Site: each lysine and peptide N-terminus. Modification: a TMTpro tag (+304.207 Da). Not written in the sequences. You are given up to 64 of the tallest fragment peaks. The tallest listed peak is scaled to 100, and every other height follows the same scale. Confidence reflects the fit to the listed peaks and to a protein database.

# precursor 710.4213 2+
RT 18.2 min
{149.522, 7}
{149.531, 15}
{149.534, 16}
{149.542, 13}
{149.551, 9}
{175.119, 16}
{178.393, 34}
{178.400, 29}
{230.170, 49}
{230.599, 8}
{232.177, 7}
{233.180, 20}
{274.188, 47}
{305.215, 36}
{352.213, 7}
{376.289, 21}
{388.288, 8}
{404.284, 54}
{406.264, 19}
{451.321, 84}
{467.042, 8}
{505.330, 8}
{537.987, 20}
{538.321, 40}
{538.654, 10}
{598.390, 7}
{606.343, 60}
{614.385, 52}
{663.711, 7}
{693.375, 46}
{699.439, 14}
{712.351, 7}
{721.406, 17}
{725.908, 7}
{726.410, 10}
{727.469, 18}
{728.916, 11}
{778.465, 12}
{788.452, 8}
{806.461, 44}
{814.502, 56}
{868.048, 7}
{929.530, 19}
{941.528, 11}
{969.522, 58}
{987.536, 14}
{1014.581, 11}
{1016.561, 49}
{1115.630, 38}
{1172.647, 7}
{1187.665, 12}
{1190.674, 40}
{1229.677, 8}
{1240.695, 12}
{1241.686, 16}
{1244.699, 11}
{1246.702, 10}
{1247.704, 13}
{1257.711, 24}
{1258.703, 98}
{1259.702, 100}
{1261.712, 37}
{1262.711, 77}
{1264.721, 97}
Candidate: VSDSLYK
Chance of being right: 0.99
Modified residues: only the fixed ones
Molecular formula: C52[13C]14H108N10[15N]4O19
Monoisotopic mass: 1418.8266 Da
Precursor error: +1.0 ppm
Intensity explained: 36%
Organism: Saccharomyces cerevisiae
Order taken from the database: none
Marked peaks:
451.321  y1
614.385  y2
727.469  y3
814.502  y4
929.530  y5
1016.561  y6
404.284  b1
606.343  b3
693.375  b4
806.461  b5
969.522  b6
788.452  b5-H2O
376.289  a1
778.465  a5
941.528  a6
305.215  intact tag

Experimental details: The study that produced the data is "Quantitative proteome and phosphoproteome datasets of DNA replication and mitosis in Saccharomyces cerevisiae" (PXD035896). The biological source of the sample is Saccharomyces cerevisiae. Recorded for this sample: strain: W303; material: cells; genotype: wild type; medium: YEPD (yeast extract, peptone, glucose); method: TMT isobaric labelling. Proteins were cut into peptides with trypsin. Which fragmentation method? HCD.